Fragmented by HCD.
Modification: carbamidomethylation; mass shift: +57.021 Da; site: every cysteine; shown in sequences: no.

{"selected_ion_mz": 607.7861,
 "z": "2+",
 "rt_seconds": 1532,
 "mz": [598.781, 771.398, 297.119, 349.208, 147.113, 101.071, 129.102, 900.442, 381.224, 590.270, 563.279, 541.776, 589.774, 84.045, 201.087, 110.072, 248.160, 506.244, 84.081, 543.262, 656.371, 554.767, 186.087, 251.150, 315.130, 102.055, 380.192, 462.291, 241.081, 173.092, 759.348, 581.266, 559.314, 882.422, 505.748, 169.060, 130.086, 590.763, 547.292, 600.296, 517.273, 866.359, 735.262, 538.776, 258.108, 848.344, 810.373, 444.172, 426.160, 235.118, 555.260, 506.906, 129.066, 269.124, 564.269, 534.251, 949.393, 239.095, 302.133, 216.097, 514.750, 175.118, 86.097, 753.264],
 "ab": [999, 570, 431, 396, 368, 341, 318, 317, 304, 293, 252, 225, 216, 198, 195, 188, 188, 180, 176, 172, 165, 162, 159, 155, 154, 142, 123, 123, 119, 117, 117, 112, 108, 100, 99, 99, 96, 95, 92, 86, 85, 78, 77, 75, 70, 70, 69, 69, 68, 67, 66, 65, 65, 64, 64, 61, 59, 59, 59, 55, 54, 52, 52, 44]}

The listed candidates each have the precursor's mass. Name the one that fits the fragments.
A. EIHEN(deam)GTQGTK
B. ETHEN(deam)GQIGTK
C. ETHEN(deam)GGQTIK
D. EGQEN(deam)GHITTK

D = EGQEN(deam)GHITTK. b and y ions with a match: 4 for A, 3 for B, 2 for C and 12 for D.

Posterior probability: 0.99
What each peak is: {"imm. E-H2O": 84.045, "imm. K-NH3": 84.081, "imm. L/I": 86.097, "imm. Q": 101.071, "a1+": 102.055, "imm. H": 110.072, "y1-H2O+": 129.102, "y1-NH3+": 130.086, "y1+": 147.113, "b2-H2O+": 169.060, "internal-GQ": 186.087, "y2+": 248.160, "internal-HI": 251.150, "internal-QE": 258.108, "b3-H2O+": 297.119, "b3+": 315.130, "y3+": 349.208, "b4-H2O+": 426.160, "b4+": 444.172, "y4+": 462.291, "y9-H2O++": 505.748, "y9-NH3++": 506.244, "y9++": 514.750, "y10++": 543.262, "parent-H2O++": 598.781, "y6+": 656.371, "b7-H2O+": 735.262, "y7+": 771.398, "b8-H2O+": 848.344, "b8+": 866.359, "y8+": 900.442, "b9-H2O+": 949.393}